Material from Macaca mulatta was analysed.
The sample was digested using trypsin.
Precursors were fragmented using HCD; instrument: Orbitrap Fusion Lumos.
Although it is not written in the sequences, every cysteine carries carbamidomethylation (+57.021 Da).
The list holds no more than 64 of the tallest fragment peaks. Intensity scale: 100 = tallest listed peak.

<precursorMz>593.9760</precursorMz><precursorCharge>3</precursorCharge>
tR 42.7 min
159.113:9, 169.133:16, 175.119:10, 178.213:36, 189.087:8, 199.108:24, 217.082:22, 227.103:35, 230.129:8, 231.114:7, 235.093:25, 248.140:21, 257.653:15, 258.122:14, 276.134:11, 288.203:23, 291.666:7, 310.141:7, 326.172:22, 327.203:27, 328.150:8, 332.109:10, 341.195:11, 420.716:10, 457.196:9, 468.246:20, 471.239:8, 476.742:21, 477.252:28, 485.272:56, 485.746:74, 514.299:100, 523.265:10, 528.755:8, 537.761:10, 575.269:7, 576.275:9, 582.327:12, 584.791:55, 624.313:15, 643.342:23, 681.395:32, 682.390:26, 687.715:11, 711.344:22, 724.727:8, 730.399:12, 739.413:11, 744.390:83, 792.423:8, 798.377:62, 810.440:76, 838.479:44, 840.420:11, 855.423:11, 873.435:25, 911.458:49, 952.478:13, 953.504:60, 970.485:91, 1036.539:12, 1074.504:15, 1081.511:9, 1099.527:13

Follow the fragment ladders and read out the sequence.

The precursor ion (m/z 593.9760, charge 3+) has a neutral mass of 1778.906 Da.

The y ladder begins at 19.018 (water plus a proton) and is read from the C-terminus:
y1 175.119: +156.101 = R
y2 288.203: +113.084 = L/I
y4 514.299: +226.096 = a gap (could be E + P, in either order)
y5 643.342: +129.043 = E
y6 744.390: +101.048 = T
y7 873.435: +129.045 = E
y8 970.485: +97.050 = P
y9 1099.527: +129.042 = E
Step from the last y ion to MH+: 680.39 = a gap of unknown composition

b-ion ladder, read starting at the N-terminus, from a single proton (1.007):
b? 485.272: +484.265 = a gap of unknown composition
b? 582.327: +97.055 = P
b? 681.395: +99.068 = V
b? 810.440: +129.045 = E
b? 1036.539: +226.099 = a gap (could be E + P, in either order)

The steps fix [gap 484.265]PVEPETE[gap 226.096]LR, where a mass stands for residues that they leave open. Read L as L or I.

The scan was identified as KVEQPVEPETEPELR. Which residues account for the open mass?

484.265 Da is KVEQ, whose residues add up to 484.265.
226.096 Da is PE, whose residues add up to 226.095.
The peptide's calculated mass is 1778.905 Da.

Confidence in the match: 0.99
Assigned peaks: 175.12 (y1), 199.11 (int EP-28), 227.10 (int EP), 257.65 (y4^2), 288.20 (y2), 291.67 (b5^2), 310.14 (int PET-18), 326.17 (int PVE), 328.15 (int PET), 457.20 (int EPET), 468.25 (b4-17), 476.74 (y8-18^2), 485.27 (b4), 485.75 (y8^2), 514.30 (y4), 582.33 (b5), 643.34 (y5), 681.40 (b6), 744.39 (y6), 792.42 (b7-18), 810.44 (b7), 855.42 (y7-18), 873.44 (y7), 952.48 (y8-18), 970.49 (y8), 1036.54 (b9), 1081.51 (y9-18), 1099.53 (y9)